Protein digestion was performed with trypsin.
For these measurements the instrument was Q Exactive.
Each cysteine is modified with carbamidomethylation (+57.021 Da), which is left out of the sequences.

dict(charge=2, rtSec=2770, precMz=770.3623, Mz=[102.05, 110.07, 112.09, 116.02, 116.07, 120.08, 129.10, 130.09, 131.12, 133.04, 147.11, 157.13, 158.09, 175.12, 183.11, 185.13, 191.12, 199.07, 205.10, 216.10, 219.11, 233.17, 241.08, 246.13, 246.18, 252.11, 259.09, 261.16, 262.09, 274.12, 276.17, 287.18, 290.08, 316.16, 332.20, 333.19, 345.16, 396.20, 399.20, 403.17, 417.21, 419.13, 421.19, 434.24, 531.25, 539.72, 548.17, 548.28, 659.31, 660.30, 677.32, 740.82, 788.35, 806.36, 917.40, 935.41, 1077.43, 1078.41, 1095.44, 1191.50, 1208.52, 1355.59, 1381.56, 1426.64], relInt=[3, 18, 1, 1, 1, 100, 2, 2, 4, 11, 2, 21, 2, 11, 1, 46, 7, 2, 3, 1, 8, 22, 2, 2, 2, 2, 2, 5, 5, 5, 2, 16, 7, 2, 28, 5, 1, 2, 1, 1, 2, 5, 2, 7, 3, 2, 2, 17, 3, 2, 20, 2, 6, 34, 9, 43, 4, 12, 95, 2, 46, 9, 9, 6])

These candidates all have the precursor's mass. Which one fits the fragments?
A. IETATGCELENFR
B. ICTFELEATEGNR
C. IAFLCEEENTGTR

Option C.

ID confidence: very high
Annotation: 175.12 y1, 276.17 y2, 333.19 y3, 434.24 y4, 548.28 y5, 677.32 y6, 806.36 y7, 935.41 y8, 1095.44 y9, 1208.52 y10, 1355.59 y11, 1426.64 y12, 185.13 b2, 332.20 b3, 158.09 y1-NH3, 316.16 y3-NH3, 417.21 y4-NH3, 531.25 y5-NH3, 659.31 y6-H2O, 660.30 y6-NH3, 788.35 y7-H2O, 917.40 y8-H2O, 1077.43 y9-H2O, 1078.41 y9-NH3, 539.72 y9-NH3(2+), 1191.50 y10-NH3, 157.13 a2, 191.12 AF-CO internal, 216.10 NT internal, 219.11 AF internal, 233.17 FL-CO internal, 241.08 EE-H2O internal, 246.13 LC-CO internal, 259.09 EE internal, 261.16 FL internal, 262.09 CE-CO internal, 274.12 LC internal, 290.08 CE internal, 403.17 LCE internal, 419.13 CEE internal, 421.19 FLC internal, 548.17 CEEE internal, 102.05 imm(E), 112.09 imm(R-NH3), 120.08 imm(F), 133.04 imm(C(cam))